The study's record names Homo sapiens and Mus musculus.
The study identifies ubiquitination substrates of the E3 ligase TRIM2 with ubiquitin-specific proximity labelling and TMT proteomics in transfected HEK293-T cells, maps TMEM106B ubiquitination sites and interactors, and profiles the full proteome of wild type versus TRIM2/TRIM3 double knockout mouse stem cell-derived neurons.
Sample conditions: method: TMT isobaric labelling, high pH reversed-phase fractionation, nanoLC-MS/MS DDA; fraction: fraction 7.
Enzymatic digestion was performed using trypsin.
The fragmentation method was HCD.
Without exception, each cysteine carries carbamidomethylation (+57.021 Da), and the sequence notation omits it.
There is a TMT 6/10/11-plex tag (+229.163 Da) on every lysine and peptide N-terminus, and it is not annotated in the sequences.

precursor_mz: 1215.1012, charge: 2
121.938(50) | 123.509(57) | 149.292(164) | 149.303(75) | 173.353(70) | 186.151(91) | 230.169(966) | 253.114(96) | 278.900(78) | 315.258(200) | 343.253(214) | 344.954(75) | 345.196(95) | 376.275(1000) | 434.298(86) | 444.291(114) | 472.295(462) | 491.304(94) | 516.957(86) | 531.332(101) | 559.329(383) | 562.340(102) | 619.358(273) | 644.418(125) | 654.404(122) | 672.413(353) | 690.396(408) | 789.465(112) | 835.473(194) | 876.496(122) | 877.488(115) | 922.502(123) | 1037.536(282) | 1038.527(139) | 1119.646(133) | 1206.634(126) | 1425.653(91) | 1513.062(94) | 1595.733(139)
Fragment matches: 376.28 is y1 +K; 491.30 is y2 +D; 562.34 is y3 +A; 619.36 is y4 +G; 690.40 is y5 +A; 789.47 is y6 +V; 876.50 is y7 +S; 343.25 is b1 +L; 472.30 is b2 +E; 559.33 is b3 +S; 672.41 is b4 +L; 835.47 is b5 +Y; 922.50 is b6 +S; 1037.54 is b7 +D; 654.40 is b4-H2O; 315.26 is a1; 531.33 is a3; 644.42 is a4; 230.17 is cleaved tag
Top hit: LESLYSDEEEESVAGADK
Probability correct: 99%
Modifications: only the fixed ones
Molecular formula: C98[13C]8H167N21[15N]2O41
Precursor error: -0.8 ppm
Explained intensity: 74%
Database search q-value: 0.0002
Source protein: Solute carrier family 12 member 4 (Slc12a4, Q9JIS8)
Organism: Mus musculus
Measured neutral mass: 2428.188 Da
Order taken from the database: none